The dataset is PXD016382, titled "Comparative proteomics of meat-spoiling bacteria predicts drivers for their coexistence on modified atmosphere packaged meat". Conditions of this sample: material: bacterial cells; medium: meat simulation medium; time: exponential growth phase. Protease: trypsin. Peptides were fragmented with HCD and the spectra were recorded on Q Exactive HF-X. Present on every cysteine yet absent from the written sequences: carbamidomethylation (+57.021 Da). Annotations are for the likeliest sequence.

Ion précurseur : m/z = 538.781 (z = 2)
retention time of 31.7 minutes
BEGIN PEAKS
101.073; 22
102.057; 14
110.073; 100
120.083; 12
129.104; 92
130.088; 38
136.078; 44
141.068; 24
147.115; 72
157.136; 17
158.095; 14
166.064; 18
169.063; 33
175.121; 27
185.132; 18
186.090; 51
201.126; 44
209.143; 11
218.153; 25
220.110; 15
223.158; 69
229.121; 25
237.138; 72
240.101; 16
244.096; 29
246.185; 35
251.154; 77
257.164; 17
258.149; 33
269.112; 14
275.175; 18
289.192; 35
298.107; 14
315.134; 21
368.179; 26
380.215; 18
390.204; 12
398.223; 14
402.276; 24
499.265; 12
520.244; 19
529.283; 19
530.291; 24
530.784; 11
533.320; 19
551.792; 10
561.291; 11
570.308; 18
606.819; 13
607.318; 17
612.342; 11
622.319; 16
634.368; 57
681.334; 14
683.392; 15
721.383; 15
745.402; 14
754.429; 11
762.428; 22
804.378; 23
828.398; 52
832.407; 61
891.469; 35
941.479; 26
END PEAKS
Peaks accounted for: y1 +K (147.115) | y2 +A (218.153) | y3 +A (289.192) | y4 +L (402.276) | y5 +M (533.320) | y6 +T (634.368) | y7 +Q (762.428) | y8 +E (891.469) | b2 +AN (186.090) | b3 +E (315.134) | y1-H2O (129.104) | y1-NH3 (130.088) | y2-NH3 (201.126) | y7-NH3 (745.402) | b2-NH3 (169.063) | b3-NH3 (298.107) | a2 (158.095) | immonium Q (101.073) | immonium E (102.057)
Candidate: ANEQTMLAAK
Estimated probability: 0.99
PTMs: none; Formula: C44H77N13O16S; Intensity explained: 36%; Cleavages seen: 8 of 9; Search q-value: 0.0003; Order not fixed by the main ion series: A1-N2
Probable co-eluting peptide: HLFYQDQK, 2+, precursor 539.78. Ions: b2 (251.154) | y2 (275.175) | y3 (390.204) | b3 (398.223) | b4 (561.291) | y5 (681.334) | b6 (804.378) | y6 (828.398)